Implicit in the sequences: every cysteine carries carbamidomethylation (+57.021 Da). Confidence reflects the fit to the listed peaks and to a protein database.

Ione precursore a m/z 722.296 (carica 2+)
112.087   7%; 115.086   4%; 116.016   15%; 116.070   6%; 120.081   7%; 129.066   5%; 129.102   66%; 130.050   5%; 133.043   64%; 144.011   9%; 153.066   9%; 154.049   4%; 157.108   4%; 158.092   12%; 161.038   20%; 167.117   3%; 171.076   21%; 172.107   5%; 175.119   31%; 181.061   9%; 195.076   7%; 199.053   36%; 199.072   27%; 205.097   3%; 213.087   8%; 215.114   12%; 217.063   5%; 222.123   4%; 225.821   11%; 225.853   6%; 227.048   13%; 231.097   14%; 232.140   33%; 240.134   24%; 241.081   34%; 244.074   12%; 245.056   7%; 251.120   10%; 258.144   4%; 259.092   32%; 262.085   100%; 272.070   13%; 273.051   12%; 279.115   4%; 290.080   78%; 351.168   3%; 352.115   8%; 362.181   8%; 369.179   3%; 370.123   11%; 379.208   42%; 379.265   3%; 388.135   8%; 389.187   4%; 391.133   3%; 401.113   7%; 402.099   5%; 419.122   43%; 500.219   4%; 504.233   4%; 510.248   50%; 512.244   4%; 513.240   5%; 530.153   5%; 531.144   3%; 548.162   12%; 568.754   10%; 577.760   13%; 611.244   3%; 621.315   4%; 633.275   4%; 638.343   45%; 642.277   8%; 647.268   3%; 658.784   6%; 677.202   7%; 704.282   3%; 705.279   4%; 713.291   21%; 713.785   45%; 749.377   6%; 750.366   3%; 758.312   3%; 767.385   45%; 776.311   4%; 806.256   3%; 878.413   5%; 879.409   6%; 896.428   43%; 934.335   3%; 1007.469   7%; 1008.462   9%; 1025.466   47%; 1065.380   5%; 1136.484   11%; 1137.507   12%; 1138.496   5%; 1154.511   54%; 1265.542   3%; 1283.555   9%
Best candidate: CEEEEEKMFGR [high]
Mods: only the fixed ones; Elemental formula: C58H90N16O23S2; Explained intensity: 72%; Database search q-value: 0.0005; Protein: SWI/SNF-related matrix-associated actin-dependent regulator of chromatin subfamily A member 4 (SMARCA4, P51532); Protein's organism: Homo sapiens; Cleavage: one end was not made by the enzyme
Interpreted peaks:
m/z 175.119: y1
m/z 232.140: y2
m/z 379.208: y3
m/z 510.248: y4
m/z 638.343: y5
m/z 767.385: y6
m/z 896.428: y7
m/z 1025.466: y8
m/z 513.240: y8^2
m/z 1154.511: y9
m/z 577.760: y9^2
m/z 1283.555: y10
m/z 642.277: y10^2
m/z 290.080: b2
m/z 419.122: b3
m/z 548.162: b4
m/z 677.202: b5
m/z 806.256: b6
m/z 934.335: b7
m/z 1065.380: b8
m/z 157.108: y1-H2O
m/z 158.092: y1-NH3
m/z 215.114: y2-NH3
m/z 362.181: y3-NH3
m/z 621.315: y5-NH3
m/z 749.377: y6-H2O
m/z 750.366: y6-NH3
m/z 878.413: y7-H2O
m/z 879.409: y7-NH3
m/z 1007.469: y8-H2O
m/z 504.233: y8-H2O^2
m/z 568.754: y9-H2O^2
m/z 1265.542: y10-H2O
m/z 633.275: y10-H2O^2
m/z 272.070: b2-H2O
m/z 401.113: b3-H2O
m/z 530.153: b4-H2O
m/z 133.043: a1
m/z 262.085: a2
m/z 713.291: prec-H2O^2
m/z 713.785: prec-NH3^2
m/z 205.097: internal FG
m/z 231.097: internal EE-CO
m/z 240.134: internal EK-H2O
m/z 241.081: internal EE-H2O
m/z 251.120: internal MF-CO
m/z 258.144: internal EK
m/z 259.092: internal EE
m/z 279.115: internal MF
m/z 370.123: internal EEE-H2O
m/z 388.135: internal EEE
m/z 389.187: internal EKM
m/z 112.087: imm. R-NH3
m/z 120.081: imm. F

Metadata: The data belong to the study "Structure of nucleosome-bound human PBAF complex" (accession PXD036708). Species: Homo sapiens. Sample conditions: strain: Expi293F; material: purified recombinant PBAF complex bound to acetylated nucleosome; treatment: DSS cross-linking with ADP-BeF3. Digestion enzyme: trypsin. Tandem mass spectra were obtained on Q Exactive by means of HCD fragmentation.